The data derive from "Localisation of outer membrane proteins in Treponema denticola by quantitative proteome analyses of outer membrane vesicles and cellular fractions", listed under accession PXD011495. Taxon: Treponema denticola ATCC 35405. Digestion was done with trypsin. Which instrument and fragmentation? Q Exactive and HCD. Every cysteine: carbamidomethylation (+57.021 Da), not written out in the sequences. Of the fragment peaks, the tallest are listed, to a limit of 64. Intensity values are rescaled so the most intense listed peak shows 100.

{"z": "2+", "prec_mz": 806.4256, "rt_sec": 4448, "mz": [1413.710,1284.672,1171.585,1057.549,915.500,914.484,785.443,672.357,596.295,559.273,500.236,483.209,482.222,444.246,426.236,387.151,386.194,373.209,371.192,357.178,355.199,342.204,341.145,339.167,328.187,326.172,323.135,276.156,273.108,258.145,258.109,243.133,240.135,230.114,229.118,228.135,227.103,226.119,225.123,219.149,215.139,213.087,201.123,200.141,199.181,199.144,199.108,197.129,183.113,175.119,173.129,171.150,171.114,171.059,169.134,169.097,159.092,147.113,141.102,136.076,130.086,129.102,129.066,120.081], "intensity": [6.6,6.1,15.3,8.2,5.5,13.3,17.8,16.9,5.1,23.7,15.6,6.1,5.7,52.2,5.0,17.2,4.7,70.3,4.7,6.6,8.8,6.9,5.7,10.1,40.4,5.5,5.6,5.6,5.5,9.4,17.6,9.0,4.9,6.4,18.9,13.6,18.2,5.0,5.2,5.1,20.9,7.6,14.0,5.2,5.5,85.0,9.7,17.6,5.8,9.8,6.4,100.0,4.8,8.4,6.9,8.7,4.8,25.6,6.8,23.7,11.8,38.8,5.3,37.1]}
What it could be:
#1 VVEINE[+14.0157]ELLDAPEK | fairly confident
PTMs: methylation on E6; Molecular formula: C71H118N16O26; Monoisotopic mass: 1610.8403 Da; Error: -2.3 ppm; Cleavages seen: 12 of 13; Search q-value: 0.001; Protein match: Glycine cleavage system H protein (gcvH, Q73M83); Neutral mass: 1610.837 Da
Peak labels: {"y_1+": 147.113, "y_2+": 276.156, "y_3+": 373.209, "y_4+": 444.246, "y_5+": 559.273, "y_6+": 672.357, "y_7+": 785.443, "y_8+": 914.484, "y_9+": 1057.549, "y_10+": 1171.585, "y_11+": 1284.672, "y_12+": 1413.710, "b_2+": 199.144, "b_3+": 328.187, "y_1-H2O+": 129.102, "y_1-NH3+": 130.086, "y_2-H2O+": 258.145, "y_3-H2O+": 355.199, "y_4-H2O+": 426.236, "a_2+": 171.150, "internal AP-CO": 141.102, "internal AP": 169.097, "internal PE-CO": 199.108, "internal IN-CO": 200.141, "internal VE-CO": 201.123, "internal EI-CO": 215.139, "internal EI-H2O": 225.123, "internal PE": 227.103, "internal IN": 228.135, "internal VE": 229.118, "internal NE[+14.0157]-CO": 230.114, "internal EI": 243.133, "internal NE[+14.0157]": 258.109, "internal E[+14.0157]E": 273.108, "internal EIN-H2O": 339.167, "internal VEI": 342.204, "internal EIN": 357.178, "internal INE[+14.0157]": 371.192, "internal E[+14.0157]EL": 386.194, "internal NE[+14.0157]E": 387.151, "internal EINE[+14.0157]": 500.236}